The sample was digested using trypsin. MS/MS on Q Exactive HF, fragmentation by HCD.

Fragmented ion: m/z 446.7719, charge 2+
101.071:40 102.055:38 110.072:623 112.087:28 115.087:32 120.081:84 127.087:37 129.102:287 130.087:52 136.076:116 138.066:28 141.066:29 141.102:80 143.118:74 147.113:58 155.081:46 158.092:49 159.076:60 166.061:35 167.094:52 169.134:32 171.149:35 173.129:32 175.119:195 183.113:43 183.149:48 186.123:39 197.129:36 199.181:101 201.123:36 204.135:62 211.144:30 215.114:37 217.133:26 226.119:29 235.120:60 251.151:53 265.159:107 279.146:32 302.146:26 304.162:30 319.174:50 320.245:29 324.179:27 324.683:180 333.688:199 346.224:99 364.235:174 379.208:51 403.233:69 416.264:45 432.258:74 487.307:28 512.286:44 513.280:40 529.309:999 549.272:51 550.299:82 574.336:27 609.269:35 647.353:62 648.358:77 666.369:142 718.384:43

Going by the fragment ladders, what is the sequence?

Since the precursor at m/z 446.7719 has charge 2+, its neutral mass is 891.529 Da.

y series | from C-terminus | start H2O + H+ (19.018):
y1 175.119: +156.101 = R
y3 319.174: +144.055 = a gap that may be G + S (this step gives no order)
y4 432.258: +113.084 = L/I
y5 529.309: +97.051 = P
y6 666.369: +137.060 = H
Beyond the last y ion, up to the whole peptide (MH+): 226.17 = maybe L/I + L/I

Together the steps give {226.17}HPL{144.055}R, with each open stretch written as its mass. I and L are not distinguished.

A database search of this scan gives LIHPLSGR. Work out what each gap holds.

LI weighs 226.168, for the gap of 226.17.
SG weighs 144.053, for the gap of 144.055.
Peptide mass: 891.529 Da (calculated).

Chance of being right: 0.98
Marked peaks: 110.072 [H immonium], 112.087 [R-NH3 immonium], 158.092 [y1-NH3], 173.129 [int LS-CO], 175.119 [y1], 183.113 [int LS-H2O], 183.149 [int PL-CO], 199.181 [a2], 201.123 [int LS], 211.144 [int PL], 215.114 [y2-NH3], 235.120 [int HP], 251.151 [int IH], 265.159 [y5^2+], 302.146 [y3-NH3], 319.174 [y3], 324.683 [y6-H2O^2+], 333.688 [y6^2+], 346.224 [b3-H2O], 364.235 [b3], 432.258 [y4], 512.286 [y5-NH3], 529.309 [y5], 648.358 [y6-H2O], 666.369 [y6]